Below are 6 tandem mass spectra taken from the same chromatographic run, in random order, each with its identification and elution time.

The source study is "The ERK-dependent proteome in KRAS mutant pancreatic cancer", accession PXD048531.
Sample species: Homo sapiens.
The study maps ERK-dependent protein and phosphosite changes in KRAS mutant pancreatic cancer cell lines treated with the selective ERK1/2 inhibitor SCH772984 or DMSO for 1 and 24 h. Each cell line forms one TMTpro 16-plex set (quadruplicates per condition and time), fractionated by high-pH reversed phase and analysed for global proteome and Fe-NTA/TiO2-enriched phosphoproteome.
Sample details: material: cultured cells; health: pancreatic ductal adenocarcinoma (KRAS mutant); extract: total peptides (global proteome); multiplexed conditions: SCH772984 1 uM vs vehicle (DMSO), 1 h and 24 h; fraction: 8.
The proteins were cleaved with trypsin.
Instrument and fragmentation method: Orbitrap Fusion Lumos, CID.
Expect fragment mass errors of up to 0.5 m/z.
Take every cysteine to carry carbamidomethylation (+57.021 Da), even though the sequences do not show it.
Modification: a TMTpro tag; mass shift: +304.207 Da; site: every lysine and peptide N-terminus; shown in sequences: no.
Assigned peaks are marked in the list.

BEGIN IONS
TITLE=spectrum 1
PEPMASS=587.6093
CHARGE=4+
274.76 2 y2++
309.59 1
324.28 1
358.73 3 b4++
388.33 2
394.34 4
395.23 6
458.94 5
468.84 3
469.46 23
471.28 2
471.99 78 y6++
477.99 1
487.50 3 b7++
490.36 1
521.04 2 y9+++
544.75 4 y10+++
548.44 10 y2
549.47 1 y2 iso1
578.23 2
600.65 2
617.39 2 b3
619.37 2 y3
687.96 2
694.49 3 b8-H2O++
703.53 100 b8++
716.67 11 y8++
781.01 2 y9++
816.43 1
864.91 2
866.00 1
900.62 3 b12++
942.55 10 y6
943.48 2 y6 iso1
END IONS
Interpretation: QLAVAEGKPPEAPK
Chance of being right: 99%
Lower-ranked matches: none
Eluted at 57.4 min

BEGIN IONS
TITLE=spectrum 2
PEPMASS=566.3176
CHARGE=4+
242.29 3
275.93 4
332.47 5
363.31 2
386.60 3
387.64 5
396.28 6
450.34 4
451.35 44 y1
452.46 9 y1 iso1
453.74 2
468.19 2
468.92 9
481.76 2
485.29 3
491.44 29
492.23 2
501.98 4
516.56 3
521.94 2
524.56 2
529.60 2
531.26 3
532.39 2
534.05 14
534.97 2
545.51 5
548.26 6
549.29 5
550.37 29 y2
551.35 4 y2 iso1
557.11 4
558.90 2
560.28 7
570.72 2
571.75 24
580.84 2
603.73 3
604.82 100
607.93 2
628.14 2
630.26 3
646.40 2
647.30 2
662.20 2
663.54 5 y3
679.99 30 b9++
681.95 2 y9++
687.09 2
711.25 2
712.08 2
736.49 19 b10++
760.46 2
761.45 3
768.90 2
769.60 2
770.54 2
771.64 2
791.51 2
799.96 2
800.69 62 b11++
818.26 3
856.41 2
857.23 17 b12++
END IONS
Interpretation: DHTLEDEDVIQIVK
Chance of being right: 99%
Lower-ranked matches: none
Eluted at 79.8 min

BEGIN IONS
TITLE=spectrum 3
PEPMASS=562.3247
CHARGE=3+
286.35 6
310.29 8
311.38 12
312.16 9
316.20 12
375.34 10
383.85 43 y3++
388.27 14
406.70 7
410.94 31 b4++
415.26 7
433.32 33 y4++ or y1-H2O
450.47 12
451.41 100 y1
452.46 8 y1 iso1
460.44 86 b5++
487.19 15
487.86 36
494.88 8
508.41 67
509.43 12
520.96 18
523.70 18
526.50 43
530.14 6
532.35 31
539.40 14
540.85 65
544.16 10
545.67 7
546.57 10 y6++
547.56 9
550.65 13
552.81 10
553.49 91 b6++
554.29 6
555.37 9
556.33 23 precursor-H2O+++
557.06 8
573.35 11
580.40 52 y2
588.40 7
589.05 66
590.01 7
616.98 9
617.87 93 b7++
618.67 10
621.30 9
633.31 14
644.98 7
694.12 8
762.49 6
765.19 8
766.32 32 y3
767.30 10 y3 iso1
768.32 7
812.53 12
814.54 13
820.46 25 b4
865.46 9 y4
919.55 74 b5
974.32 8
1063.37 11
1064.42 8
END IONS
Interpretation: ECIIVWEK
Chance of being right: 95%
Lower-ranked matches: none
Eluted at 87.4 min

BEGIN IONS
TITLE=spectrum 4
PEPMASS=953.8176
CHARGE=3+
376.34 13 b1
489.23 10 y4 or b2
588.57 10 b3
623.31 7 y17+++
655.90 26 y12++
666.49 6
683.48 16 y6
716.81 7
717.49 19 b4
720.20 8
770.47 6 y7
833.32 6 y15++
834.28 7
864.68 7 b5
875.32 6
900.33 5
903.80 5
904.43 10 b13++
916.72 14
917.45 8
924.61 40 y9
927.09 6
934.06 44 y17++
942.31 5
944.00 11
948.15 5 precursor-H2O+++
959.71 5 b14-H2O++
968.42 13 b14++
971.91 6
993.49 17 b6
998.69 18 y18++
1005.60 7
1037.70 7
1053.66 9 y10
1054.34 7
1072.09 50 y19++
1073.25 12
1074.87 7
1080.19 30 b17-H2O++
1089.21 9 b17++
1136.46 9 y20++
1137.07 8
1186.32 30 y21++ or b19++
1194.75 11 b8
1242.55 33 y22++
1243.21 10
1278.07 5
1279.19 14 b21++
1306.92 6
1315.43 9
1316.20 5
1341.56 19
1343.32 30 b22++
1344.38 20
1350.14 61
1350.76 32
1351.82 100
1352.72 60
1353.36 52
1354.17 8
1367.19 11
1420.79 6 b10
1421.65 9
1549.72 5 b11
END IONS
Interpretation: ALVEFESNPEETREPGSPPSVQR
Chance of being right: 99%
Lower-ranked matches: none
Eluted at 64.5 min

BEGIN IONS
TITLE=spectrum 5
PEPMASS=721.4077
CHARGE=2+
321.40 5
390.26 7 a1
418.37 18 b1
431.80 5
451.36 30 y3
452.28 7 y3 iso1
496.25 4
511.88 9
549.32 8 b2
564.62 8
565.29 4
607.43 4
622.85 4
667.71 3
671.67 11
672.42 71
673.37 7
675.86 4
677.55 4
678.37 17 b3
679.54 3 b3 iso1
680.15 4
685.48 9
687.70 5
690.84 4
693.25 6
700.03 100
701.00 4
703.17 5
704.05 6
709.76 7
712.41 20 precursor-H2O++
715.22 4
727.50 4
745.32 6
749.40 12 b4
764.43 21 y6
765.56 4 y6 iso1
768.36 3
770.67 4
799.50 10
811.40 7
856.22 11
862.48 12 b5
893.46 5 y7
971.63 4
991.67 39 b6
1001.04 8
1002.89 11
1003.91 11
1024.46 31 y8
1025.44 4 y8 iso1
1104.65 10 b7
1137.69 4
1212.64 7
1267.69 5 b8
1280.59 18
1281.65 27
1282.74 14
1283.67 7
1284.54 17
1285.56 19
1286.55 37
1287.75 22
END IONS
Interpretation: IMEAIELYR
Chance of being right: 99%
Lower-ranked matches: none
Eluted at 101.3 min

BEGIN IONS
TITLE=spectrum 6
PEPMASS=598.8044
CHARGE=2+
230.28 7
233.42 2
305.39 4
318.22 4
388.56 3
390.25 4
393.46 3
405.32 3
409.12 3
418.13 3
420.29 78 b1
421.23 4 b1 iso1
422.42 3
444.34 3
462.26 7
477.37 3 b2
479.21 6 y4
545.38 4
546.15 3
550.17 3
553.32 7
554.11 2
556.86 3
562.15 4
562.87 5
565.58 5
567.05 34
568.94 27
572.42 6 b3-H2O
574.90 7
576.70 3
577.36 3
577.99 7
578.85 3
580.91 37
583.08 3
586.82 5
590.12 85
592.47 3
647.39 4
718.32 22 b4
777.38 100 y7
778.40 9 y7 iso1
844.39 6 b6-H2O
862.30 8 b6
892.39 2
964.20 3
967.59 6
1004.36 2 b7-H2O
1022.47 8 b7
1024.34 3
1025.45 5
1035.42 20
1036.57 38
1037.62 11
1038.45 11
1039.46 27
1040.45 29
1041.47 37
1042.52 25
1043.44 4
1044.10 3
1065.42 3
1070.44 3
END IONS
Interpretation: DGIQGSCR
Chance of being right: 99%
Lower-ranked matches: none
Eluted at 14.2 min